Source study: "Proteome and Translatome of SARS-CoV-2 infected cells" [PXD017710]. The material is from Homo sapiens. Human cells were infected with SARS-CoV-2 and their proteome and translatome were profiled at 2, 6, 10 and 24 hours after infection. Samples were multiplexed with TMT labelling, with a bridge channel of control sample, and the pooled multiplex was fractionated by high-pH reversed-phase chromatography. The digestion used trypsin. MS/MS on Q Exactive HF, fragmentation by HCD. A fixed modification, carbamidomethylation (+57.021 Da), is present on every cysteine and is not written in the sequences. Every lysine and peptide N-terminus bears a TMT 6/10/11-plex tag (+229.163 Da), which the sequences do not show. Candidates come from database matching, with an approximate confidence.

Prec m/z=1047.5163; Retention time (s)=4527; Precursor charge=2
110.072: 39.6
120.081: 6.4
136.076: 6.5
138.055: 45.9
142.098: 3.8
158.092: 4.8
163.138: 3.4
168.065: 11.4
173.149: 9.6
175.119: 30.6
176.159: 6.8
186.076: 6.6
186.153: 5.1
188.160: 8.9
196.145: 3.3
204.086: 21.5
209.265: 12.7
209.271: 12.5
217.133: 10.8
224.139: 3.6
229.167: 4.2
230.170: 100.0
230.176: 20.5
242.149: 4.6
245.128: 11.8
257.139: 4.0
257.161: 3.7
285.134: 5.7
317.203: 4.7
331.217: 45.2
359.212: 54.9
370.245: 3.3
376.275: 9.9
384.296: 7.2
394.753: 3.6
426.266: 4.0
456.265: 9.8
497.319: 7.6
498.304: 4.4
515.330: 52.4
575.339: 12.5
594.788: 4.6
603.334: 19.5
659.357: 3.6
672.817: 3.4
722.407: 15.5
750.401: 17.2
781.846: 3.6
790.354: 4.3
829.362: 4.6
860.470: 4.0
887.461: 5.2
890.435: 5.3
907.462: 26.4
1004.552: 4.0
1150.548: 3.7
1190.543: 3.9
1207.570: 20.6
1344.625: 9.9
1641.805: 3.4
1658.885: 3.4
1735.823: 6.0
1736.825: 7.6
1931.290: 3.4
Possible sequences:
  EPFFHGQDNYDQLVR: very high, 99%
Monoisotopic mass: 2093.0169 Da
Explained intensity: 70%
Cleavages seen: 9 of 14
Observed mass: 2093.018 Da
Interpreted peaks:
imm H	110.072
imm F	120.081
imm Y	136.076
y1-NH3	158.092
y1	175.119
int PF-CO	217.133
intact tag	230.170
int QL	242.149
int PF	245.128
int FH-CO	257.139
y2-NH3	257.161
int FH	285.134
a1	331.217
b1	359.212
y3-NH3	370.245
b2	456.265
y4-H2O	497.319
y4-NH3	498.304
y4	515.330
a3	575.339
b3	603.334
y11++	672.817
a4	722.407
b4	750.401
b11-NH3++	781.846
b11++	790.354
b5	887.461
y7-NH3	890.435
y7	907.462
y9	1150.548
y10-NH3	1190.543
y10	1207.570
y11	1344.625
y14	1735.823
y14 isotope	1736.825